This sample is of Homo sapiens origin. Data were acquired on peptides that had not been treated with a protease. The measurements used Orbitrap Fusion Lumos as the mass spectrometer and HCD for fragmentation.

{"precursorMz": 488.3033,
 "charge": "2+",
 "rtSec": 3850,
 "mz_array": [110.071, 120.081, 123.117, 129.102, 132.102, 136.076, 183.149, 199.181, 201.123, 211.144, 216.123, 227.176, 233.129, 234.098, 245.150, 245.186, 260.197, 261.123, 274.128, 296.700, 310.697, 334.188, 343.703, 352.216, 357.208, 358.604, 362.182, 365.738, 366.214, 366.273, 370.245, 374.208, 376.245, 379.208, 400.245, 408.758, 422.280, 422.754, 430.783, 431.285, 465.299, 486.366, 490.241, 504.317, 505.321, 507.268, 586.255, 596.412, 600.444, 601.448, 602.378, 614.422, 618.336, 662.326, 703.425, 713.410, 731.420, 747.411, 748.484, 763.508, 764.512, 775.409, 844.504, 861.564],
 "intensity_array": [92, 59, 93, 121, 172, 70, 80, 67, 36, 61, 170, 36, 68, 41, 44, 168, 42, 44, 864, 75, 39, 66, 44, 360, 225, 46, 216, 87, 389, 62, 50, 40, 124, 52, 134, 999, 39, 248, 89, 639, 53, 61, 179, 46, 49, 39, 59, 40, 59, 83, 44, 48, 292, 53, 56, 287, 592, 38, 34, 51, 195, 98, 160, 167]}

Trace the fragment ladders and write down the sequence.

The neutral mass of the precursor (m/z 488.3033, 2+) is 974.592 Da.

y series, C-terminal end first, starting from the mass of water plus a proton (19.018):
y1 132.102: +113.084 = L/I
y2 245.186: +113.084 = L/I
y4 486.366: +241.180 = a gap that may be K + L/I (this step gives no order)
y5 614.422: +128.056 = Q
Delta mass, final y ion to intact peptide (MH+): 361.18 = residues not identified by this step

b ladder, starting at 1.007 for a proton, read from the N-terminus:
b 362.182: +361.175 = residues not identified by this step
b 490.241: +128.059 = Q
b 618.336: +128.095 = K
b 731.420: +113.084 = L/I
b 844.504: +113.084 = L/I
End of the b ladder to MH+ - H2O: 113.08 = L/I

Putting the steps together: <361.175>QKLLL. This is not a full sequence. Leu and Ile weigh the same, so both are written L.

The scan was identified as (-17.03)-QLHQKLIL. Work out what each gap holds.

- (-17.03)-QLH: calculated 361.175, observed 361.175
Calculated mass 974.591 Da; observed 974.592 Da.

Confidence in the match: very strong
Peak annotations:
y1 132.102
y2 245.186
y4 486.366
y5 614.422
y6^2 376.245
b3 362.182
b4 490.241
b5 618.336
b6 731.420
b6^2 366.214
b7 844.504
b7^2 422.754
y2-H2O 227.176
b6-H2O 713.410
b6-H2O^2 357.208
a3 334.188
a6 703.425
internal-QKL 370.245
internal-LHQ 379.208
immonium H 110.071